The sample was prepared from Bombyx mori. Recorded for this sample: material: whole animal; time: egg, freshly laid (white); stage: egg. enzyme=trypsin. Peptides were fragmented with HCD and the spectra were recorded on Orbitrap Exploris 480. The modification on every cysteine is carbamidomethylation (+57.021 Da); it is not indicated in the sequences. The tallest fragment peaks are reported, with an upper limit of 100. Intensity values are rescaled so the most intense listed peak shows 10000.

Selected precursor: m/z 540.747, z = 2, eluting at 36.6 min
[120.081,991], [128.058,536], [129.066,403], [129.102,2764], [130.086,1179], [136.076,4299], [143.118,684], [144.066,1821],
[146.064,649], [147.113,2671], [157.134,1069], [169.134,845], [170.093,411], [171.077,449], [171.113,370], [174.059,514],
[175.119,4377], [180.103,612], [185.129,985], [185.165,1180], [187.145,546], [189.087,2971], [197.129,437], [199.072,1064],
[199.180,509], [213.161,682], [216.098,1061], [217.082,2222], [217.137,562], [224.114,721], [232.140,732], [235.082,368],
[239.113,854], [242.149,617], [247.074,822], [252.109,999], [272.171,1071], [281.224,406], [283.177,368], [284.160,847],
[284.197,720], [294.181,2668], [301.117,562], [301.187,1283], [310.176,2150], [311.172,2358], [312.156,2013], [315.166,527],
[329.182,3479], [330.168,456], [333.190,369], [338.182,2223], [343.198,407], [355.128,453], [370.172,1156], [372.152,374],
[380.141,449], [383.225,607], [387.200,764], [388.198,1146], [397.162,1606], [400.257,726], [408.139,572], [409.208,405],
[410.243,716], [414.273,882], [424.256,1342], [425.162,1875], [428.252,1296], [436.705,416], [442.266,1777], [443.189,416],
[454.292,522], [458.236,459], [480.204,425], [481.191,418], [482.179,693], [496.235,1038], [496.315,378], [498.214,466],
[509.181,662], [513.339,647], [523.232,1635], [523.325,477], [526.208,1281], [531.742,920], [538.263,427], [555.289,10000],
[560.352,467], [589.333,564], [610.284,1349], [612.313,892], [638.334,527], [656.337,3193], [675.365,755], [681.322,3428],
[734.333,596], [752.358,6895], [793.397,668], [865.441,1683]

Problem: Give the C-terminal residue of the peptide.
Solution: Arginine (R)

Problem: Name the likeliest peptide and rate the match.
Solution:
* (+42.01)-MNHTPAPDR - high, 99%

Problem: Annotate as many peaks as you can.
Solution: y1 +R (175.119), y3 +PD (387.200), y4 +A (458.236), y5 +P (555.289), y6 +T (656.337), y7 +H (793.397), b1 +(+42.01)-M (174.059), b3 +NH (425.162), b4 +T (526.208), y3-NH3 (370.172), y5-NH3 (538.263), y7-H2O^2 (388.198), b4-NH3 (509.181), a1 (146.064), a3 (397.162), a4 (498.214), precursor-H2O^2 (531.742)
Further peaks fit a co-eluting peptide: DTIAANGEYK [z=2] - y1 (147.113), b2 (217.082), y2 (310.176), b3 (330.168), y5 (610.284), y6 (681.322), y7 (752.358), y8 (865.441)